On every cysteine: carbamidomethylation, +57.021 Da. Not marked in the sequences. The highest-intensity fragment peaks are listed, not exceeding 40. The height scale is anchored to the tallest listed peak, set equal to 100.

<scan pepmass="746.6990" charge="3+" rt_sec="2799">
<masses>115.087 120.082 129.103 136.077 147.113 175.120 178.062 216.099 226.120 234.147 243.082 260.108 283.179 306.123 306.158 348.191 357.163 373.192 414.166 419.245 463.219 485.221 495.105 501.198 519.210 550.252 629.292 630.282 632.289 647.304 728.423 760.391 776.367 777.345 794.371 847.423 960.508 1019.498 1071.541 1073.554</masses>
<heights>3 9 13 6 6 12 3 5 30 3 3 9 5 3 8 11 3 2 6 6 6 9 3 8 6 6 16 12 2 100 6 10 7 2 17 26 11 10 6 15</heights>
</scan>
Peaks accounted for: 147.113 [y1+], 234.147 [y2+], 348.191 [y3+], 463.219 [y4+], 550.252 [y5+], 760.391 [y7+], 847.423 [y8+], 960.508 [y9+], 647.304 [b6+], 794.371 [b7+], 129.103 [y1-H2O+], 1071.541 [y10-NH3+], 226.120 [b2-NH3+], 629.292 [b6-H2O+], 630.282 [b6-NH3+], 776.367 [b7-H2O+], 777.345 [b7-NH3+], 216.099 [internal NT], 260.108 [internal QM], 357.163 [internal PQM], 373.192 [internal FPQ], 414.166 [internal PSDN], 485.221 [internal PQMQ], 501.198 [internal PSDNS], 120.082 [imm F]
Candidate: KNTSTDFPQMQLSLPSDNSK 99%
PTMs: none; Formula: C94H152N26O35S; Calculated monoisotopic mass: 2237.0634 Da; Share of listed intensity explained: 79%; Bond coverage: 10 of 19; Protein match: DNA replication ATP-dependent helicase/nuclease DNA2 (DNA2, P51530); Position in protein: 227-246; Organism: Homo sapiens; Neutral mass: 2237.075 Da; Order not fixed by the main ion series: K1-D6, P8-Q11, L14-P15

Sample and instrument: The sample comes from Homo sapiens. Precursors were fragmented using HCD.